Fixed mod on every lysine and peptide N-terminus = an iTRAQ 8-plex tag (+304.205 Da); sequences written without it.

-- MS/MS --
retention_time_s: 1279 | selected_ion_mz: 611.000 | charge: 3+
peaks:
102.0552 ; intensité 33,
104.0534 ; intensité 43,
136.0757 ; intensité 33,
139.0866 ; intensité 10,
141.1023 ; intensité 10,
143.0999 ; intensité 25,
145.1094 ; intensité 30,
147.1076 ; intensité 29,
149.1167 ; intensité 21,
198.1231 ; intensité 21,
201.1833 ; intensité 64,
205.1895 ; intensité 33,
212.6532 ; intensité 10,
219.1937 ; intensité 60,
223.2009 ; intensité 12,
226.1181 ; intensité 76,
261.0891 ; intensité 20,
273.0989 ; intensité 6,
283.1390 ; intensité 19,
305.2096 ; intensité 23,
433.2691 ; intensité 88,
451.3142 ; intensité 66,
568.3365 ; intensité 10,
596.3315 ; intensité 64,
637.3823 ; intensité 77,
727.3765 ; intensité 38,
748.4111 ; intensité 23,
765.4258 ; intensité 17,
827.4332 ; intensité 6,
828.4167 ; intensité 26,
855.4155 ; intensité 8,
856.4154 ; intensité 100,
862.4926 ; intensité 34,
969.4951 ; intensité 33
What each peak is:
  451.3142 y1
  637.3823 y3
  765.4258 y4
  862.4926 y5
  433.2691 b1
  596.3315 b2
  727.3765 b3
  856.4154 b4
  969.4951 b5
  748.4111 y4-NH3
  568.3365 a2
  828.4167 a4
  198.1231 int(PQ-CO)
  226.1181 int(PQ)
  261.0891 int(ME)
  283.1390 int(PQG)
  102.0552 imm E
  104.0534 imm M
  136.0757 imm Y
  305.2096 tag ion
Best hit: QYMELPQGEK
How sure: 99%
Molecular formula: C67[13C]14H131N19[15N]2O24S
Calculated monoisotopic mass: 1829.9807 Da
Bonds covered: 8 of 9
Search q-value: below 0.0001
Stretches of unproven order: G8-E9

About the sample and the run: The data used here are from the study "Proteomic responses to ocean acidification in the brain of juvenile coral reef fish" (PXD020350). The sample material stems from Acanthochromis polyacanthus. The sample: material: whole brain; time: juvenile, 5 weeks old; extract: protein, tryptic peptides, SCX fractionated; mixed channels: control and elevated CO2 (short-term, long-term, inter-generational) for sensitive and tolerant parental phenotypes. Digested with trypsin. Spectrometer: Q Exactive HF.